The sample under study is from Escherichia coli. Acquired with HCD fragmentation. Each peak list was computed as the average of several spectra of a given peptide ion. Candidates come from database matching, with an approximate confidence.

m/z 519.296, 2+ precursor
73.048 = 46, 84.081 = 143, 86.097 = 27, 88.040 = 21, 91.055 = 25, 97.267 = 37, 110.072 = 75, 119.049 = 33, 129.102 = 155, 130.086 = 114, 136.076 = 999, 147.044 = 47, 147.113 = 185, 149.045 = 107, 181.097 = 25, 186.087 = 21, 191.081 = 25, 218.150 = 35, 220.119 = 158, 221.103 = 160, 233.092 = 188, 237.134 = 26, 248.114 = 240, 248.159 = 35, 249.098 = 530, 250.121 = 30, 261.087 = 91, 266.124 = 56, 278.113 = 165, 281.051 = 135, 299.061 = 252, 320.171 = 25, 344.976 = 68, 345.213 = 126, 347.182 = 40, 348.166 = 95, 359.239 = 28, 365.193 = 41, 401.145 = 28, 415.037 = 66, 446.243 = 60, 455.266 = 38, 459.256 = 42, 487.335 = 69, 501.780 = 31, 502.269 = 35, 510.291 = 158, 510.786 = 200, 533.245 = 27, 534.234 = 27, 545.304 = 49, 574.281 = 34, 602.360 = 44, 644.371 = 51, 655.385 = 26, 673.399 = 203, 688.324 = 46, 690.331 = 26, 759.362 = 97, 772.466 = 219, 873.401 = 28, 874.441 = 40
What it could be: {"QHVADRLAK": 0.99}
Mods: none
Molecular formula: C44H76N16O13
Calculated mass: 1036.5778 Da
Intensity explained: 46%
Bond coverage: 7 of 8
From protein: Ribosome-associated inhibitor A (raiA, P0AD49)
Fragment ions: 147.11 (y1), 218.15 (y2), 487.34 (y4), 602.36 (y5), 673.40 (y6), 772.47 (y7), 455.27 (y8²⁺), 266.12 (b2), 365.19 (b3), 446.24 (b8²⁺), 129.10 (y1-H2O), 130.09 (y1-NH3), 655.39 (y6-H2O), 248.11 (b2-H2O), 249.10 (b2-NH3), 347.18 (b3-H2O), 348.17 (b3-NH3), 533.25 (b5-H2O), 534.23 (b5-NH3), 690.33 (b6-NH3), 510.29 (parent-H2O²⁺), 510.79 (parent-NH3²⁺), 237.13 (internal-HV), 84.08 (imm K-NH3), 86.10 (imm L/I), 88.04 (imm D), 110.07 (imm H)